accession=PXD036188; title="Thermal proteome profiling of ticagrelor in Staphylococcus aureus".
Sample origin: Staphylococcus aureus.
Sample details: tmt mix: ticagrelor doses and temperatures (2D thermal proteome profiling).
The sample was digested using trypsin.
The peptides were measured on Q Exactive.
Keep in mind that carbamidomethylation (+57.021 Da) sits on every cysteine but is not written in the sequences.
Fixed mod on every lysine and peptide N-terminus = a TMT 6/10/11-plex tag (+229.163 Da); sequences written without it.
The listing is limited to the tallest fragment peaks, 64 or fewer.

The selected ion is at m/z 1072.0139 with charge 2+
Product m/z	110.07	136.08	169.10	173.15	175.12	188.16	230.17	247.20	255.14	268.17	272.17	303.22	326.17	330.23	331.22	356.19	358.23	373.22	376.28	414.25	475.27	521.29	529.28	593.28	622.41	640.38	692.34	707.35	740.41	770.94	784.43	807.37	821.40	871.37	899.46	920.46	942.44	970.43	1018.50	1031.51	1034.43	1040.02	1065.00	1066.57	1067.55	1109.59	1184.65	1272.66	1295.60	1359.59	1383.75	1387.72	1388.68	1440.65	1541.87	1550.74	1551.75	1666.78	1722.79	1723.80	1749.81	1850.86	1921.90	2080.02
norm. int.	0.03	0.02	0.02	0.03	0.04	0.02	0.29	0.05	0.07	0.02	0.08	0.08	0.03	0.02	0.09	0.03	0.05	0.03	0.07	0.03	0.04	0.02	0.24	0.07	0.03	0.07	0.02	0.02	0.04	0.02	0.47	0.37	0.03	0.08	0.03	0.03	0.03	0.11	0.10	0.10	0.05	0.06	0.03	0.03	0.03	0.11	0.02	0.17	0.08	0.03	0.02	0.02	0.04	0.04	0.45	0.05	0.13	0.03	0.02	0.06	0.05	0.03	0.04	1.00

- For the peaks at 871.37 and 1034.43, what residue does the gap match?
  The match is tyrosine (Y): gap 163.06, residue mass 163.06.

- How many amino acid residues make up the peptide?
  The peptide is 17 residues long.

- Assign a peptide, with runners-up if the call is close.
  1. TM[+15.9949]DYDYPLDGSPAVTPR, probability 0.99

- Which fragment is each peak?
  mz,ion
784.43,y8
807.37,b5-CH4SO
230.17,whole tag
529.28,b3-CH4SO
1272.66,y12
970.43,b6-CH4SO
1109.59,y11
331.22,b1
272.17,y2
303.22,a1
1295.60,b9-CH4SO
871.37,b5
255.14,y2-NH3
640.38,y6
593.28,b3
1040.02,precursor-CH4SO 2+
1034.43,b6
1550.74,y14
175.12,y1
356.19,y3-NH3
414.25,b2-CH4SO
326.17,internal PLD
373.22,y3
899.46,y9
1359.59,b9
136.08,immonium Y
268.17,internal PAV
692.34,b4-CH4SO

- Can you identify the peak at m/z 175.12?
  Identity of m/z 175.12: y1 - the last residue (R), charge 1+.

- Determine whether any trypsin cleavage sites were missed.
  Zero.

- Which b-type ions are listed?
  b1, b3, b5, b6 and b9.

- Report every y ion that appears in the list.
  y1, y2, y3, y6, y8, y9, y11, y12 and y14.